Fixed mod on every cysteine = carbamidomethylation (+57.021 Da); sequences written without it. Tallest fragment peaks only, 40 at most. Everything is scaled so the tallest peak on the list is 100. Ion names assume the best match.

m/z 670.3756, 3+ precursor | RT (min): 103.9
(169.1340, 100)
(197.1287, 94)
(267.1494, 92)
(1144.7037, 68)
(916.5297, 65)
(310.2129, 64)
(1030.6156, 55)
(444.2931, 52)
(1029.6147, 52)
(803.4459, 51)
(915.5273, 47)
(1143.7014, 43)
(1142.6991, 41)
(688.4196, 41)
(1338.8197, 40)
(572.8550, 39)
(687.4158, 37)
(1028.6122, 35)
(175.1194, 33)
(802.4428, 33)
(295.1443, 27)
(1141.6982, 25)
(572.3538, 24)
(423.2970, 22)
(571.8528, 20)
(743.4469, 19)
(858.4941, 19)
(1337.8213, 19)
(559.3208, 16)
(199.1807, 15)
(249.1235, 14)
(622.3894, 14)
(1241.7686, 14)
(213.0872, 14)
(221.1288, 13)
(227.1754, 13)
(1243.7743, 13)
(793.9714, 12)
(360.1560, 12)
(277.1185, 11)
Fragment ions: 175.12 y1, 444.29 y4, 559.32 y5, 687.42 y6, 802.44 y7, 915.53 y8, 1028.61 y9, 1141.70 y10, 1337.82 y12, 295.14 b2, 267.15 a2, 310.21 internal PVL, 423.30 internal PVLL
Matches:
1. FFETFPVLLLDKDGIVR (near certain, 99%)
PTMs: none
Formula: C97H149N21O25
Monoisotopic mass: 2008.1033 Da
Precursor error: +0.8 ppm
Bonds covered: 10 of 16
From protein: Photosystem II CP47 reaction center protein (psbB, P37255)
Position in protein: 362-378
Protein's organism: Chlamydomonas reinhardtii
Neutral mass: 2008.105 Da
Termini: one end was not made by the enzyme

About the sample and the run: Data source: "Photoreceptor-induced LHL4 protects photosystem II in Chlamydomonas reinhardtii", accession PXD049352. The sample was obtained from Chlamydomonas reinhardtii. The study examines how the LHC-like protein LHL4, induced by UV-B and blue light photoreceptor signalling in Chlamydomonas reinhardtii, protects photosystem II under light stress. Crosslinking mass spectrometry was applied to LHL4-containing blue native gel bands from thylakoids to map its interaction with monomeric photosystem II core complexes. The peptides result from digestion with trypsin. Recorded on Orbitrap Exploris 480.